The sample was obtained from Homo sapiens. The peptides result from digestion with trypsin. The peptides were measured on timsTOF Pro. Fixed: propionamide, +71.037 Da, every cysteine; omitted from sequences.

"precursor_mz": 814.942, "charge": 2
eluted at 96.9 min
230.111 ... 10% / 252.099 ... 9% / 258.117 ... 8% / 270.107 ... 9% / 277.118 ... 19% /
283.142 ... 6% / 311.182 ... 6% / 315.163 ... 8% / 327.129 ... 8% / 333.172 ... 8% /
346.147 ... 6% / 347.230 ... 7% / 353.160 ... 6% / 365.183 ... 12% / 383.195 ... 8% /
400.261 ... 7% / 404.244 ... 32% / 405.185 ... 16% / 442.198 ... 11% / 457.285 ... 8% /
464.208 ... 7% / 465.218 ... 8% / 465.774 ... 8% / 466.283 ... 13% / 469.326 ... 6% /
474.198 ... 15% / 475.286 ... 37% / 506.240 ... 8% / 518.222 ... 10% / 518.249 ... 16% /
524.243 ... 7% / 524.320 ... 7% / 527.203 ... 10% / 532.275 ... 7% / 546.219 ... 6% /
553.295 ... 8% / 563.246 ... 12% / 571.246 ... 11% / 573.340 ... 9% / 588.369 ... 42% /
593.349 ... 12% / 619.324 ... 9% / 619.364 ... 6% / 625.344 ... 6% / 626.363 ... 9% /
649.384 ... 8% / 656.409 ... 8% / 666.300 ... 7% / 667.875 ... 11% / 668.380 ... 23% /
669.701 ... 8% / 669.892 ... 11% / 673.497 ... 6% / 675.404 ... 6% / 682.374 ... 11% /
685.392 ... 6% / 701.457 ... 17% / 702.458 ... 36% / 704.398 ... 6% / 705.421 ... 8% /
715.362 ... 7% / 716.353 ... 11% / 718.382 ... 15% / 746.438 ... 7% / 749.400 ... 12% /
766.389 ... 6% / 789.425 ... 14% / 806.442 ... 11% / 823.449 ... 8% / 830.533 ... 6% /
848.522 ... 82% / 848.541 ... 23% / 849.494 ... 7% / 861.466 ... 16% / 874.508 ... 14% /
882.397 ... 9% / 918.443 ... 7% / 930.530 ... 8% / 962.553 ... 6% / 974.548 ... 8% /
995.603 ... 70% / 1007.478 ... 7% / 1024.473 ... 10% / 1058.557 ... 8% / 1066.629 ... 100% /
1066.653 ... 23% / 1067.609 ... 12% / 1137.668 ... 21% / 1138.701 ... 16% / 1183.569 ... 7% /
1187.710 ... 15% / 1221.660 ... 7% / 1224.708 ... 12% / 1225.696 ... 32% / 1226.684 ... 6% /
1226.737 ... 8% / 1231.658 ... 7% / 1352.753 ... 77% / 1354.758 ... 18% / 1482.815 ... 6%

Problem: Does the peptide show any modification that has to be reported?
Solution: None.

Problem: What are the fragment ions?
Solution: int. SAA 230.111 | b2+ 277.118 | y3+ 347.230 | y4+ 404.244 | b3+ 405.185 | y5-H2O+ 457.285 | b4-H2O+ 474.198 | y5+ 475.286 | b5-NH3+ 546.219 | b5+ 563.246 | y6+ 588.369 | y13-H2O++ 667.875 | y13-NH3++ 668.380 | y7+ 701.457 | y8+ 848.522 | y9+ 995.603 | b9-NH3+ 1024.473 | y10+ 1066.629 | y11+ 1137.668 | y12+ 1224.708 | y13+ 1352.753

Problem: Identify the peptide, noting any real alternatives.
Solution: FEQSAAFFLLAGSLK (very strong)

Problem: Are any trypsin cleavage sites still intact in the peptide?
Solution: Zero.

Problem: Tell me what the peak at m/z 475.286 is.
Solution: At m/z 475.286 the ion is y5+, which denotes the last 5 residues (AGSLK), charge 1+.

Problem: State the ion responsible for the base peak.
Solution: m/z 1066.629 is y10+: the last 10 residues (AFFLLAGSLK), charge 1+.

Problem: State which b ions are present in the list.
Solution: b2, b3 and b5.